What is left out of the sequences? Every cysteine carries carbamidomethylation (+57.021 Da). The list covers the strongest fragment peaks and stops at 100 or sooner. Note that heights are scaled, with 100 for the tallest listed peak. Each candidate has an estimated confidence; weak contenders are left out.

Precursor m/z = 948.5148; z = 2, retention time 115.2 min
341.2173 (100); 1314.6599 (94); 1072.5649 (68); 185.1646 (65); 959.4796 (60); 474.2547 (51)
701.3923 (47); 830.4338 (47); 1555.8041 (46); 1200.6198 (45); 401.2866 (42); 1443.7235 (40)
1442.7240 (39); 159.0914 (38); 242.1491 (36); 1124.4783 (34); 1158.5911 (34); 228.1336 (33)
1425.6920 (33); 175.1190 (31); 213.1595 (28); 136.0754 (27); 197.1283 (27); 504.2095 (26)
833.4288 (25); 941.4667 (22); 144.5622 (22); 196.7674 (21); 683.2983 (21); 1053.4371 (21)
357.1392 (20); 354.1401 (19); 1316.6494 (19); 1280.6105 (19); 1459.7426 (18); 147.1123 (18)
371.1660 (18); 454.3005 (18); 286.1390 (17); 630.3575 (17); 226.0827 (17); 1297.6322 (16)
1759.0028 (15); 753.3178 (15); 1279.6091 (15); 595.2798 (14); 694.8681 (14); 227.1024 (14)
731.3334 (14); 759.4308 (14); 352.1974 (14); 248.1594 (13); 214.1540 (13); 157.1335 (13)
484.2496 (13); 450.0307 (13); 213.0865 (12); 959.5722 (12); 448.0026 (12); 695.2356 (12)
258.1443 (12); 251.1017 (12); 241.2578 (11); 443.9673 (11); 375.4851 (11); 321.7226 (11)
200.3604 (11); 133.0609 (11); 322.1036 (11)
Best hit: IVQLQNQLEEANDLLR, 99%
Modified residues: none; Formula: C81H138N24O28; Intensity explained: 56%; Bond coverage: 12 of 15; Protein match: Rho-associated protein kinase (rock1, A0A8C4ERE8); Residues: 545-560
Ions assigned: 175.1190 y1, 185.1646 a2, 213.1595 b2, 214.1540 int(QL-CO), 228.1336 int(VQ), 242.1491 int(QL), 341.2173 b3, 371.1660 int(QNQ), 401.2866 y3, 454.3005 b4, 484.2496 int(QLQN), 630.3575 y5, 701.3923 y6, 830.4338 y7, 833.4288 y14-H2O^2+, 941.4667 y8-H2O, 959.4796 y8, 1072.5649 y9, 1200.6198 y10, 1297.6322 y11-NH3, 1314.6599 y11, 1425.6920 y12-NH3, 1442.7240 y12, 1443.7235 y12 iso1, 1555.8041 y13

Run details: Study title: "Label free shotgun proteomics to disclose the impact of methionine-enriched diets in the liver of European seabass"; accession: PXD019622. The material is from Dicentrarchus labrax. The sample: material: liver; time: 85 days of feeding. Digest: trypsin. Acquisition was done on Q Exactive.